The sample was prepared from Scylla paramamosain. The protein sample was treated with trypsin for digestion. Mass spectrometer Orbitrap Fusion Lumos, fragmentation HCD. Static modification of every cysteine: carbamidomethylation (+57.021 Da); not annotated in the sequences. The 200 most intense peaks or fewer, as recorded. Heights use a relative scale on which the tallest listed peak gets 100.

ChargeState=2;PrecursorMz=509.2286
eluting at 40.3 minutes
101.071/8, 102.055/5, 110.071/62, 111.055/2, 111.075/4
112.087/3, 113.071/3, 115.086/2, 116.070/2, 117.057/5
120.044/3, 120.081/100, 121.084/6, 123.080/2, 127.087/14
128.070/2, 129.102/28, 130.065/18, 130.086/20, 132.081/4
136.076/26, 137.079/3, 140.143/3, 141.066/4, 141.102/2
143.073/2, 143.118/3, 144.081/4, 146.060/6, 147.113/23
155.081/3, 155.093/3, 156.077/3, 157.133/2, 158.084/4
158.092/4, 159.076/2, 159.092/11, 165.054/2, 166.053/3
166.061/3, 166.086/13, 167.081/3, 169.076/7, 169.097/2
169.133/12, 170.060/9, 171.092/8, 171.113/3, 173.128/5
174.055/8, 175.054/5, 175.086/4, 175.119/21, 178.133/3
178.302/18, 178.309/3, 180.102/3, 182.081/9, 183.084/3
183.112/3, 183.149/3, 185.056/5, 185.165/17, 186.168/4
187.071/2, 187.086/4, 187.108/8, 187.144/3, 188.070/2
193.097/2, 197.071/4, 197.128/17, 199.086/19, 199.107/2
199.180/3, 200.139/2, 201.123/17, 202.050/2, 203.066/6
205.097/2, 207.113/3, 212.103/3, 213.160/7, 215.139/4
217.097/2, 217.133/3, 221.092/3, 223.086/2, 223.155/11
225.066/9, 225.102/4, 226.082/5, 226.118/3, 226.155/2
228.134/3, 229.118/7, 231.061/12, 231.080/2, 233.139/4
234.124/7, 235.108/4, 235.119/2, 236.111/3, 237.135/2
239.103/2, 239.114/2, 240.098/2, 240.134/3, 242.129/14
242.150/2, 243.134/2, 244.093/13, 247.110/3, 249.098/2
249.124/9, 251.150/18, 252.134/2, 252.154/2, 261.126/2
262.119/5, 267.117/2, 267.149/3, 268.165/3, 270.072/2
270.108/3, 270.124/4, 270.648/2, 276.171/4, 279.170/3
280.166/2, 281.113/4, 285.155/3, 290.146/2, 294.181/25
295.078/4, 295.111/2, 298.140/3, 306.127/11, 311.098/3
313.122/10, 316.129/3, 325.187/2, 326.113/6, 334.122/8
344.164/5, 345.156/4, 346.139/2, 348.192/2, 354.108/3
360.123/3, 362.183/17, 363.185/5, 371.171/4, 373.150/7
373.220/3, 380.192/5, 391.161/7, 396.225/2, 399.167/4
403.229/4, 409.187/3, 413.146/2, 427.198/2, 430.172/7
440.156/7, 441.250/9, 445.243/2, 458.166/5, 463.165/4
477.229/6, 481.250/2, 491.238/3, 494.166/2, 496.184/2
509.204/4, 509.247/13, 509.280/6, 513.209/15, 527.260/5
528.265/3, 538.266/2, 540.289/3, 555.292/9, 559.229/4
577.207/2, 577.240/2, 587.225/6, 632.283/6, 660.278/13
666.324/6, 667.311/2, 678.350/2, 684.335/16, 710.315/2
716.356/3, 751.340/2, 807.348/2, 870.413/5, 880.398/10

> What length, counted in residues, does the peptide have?
7 residues in total.

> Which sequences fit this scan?
M(ox)WENFFK - 99%

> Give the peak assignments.
102.055,imm. E
120.081,imm. F
121.084,imm. F 13C
129.102,y1-H2O
130.086,y1-NH3
147.113,y1
159.092,imm. W
270.124,b2-CH4SO
276.171,y2-H2O
294.181,y2
306.127,a2
334.122,b2
373.150,internal ENF-H2O
391.161,internal ENF
399.167,b3-CH4SO
409.187,internal NFF
427.198,y6-NH3(2+)
430.172,internal WEN
441.250,y3
463.165,b3
477.229,parent-CH4SO(2+)
513.209,b4-CH4SO
538.266,y4-NH3
555.292,y4
577.207,b4
577.240,internal WENF
660.278,b5-CH4SO
666.324,y5-H2O
667.311,y5-NH3
684.335,y5
807.348,b6-CH4SO
870.413,y6

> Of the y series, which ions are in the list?
y1, y2, y3, y4, y5 and y6.

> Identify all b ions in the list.
b2, b3 and b4.

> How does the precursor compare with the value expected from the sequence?
The theoretical m/z is 509.2286, which gives an error of +0.1 ppm.

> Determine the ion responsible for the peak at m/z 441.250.
mz=441.250; ion=y3; description=the last 3 residues (FFK), charge 1+